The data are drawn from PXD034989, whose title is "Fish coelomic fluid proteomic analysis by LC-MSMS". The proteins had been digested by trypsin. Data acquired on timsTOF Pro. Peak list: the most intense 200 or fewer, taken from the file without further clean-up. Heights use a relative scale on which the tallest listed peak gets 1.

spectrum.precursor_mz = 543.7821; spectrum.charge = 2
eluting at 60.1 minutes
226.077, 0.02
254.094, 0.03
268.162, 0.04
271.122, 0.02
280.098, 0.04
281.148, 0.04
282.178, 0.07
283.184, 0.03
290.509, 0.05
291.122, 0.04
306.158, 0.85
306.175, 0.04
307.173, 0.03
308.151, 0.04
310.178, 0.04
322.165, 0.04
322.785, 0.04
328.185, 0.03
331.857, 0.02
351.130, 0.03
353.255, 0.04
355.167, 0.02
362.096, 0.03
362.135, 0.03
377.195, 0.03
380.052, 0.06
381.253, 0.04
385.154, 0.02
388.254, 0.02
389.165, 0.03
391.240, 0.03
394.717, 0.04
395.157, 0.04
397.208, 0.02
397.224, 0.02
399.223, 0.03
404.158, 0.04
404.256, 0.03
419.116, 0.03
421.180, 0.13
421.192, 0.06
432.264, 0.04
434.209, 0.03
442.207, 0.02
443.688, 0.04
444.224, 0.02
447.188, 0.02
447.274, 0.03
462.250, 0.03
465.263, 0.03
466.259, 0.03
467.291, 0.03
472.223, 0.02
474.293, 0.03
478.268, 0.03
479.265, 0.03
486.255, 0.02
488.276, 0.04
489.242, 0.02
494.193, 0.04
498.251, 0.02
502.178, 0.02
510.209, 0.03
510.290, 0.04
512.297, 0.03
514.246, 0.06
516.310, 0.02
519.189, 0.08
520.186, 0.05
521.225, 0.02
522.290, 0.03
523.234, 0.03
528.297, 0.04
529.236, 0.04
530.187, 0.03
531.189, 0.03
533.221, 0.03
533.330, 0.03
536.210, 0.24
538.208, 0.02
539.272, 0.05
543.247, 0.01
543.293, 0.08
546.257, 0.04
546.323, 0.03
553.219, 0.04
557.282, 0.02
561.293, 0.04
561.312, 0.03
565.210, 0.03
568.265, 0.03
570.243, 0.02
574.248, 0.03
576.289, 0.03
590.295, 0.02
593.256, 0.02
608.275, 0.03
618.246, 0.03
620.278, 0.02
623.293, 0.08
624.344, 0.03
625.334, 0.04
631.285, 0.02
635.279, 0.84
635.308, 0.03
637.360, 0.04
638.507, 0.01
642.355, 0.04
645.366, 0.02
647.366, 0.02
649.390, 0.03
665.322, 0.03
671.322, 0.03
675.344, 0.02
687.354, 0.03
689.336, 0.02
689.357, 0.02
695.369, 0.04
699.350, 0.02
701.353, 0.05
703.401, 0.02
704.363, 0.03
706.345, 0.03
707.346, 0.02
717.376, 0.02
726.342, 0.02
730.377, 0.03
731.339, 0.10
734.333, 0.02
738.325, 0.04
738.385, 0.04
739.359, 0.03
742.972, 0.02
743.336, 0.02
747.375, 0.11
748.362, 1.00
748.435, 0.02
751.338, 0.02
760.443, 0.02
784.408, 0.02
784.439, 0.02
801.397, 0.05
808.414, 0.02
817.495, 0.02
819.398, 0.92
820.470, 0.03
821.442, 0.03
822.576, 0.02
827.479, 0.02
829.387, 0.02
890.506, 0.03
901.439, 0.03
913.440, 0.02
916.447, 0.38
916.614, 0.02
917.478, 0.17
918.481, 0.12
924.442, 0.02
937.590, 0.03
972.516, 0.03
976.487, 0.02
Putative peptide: GLPALVDDMR, probability 99%
Modified residues: none; Chemical formula: C46H79N13O15S; Precursor mass error: -3.9 ppm; Intensity explained: 51%; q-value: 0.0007; Order not fixed by the main ion series: G1-L2, M9-R10
Ion assignments:
268.162  b3
282.178  LPA internal
283.184  LPA internal isotope
306.158  y2
328.185  LVD internal
399.223  ALVD internal
404.158  y3-NH3
421.180  y3
519.189  y4-NH3
536.210  y4
618.246  y5-NH3
635.279  y5
731.339  y6-NH3
748.362  y6
819.398  y7
916.447  y8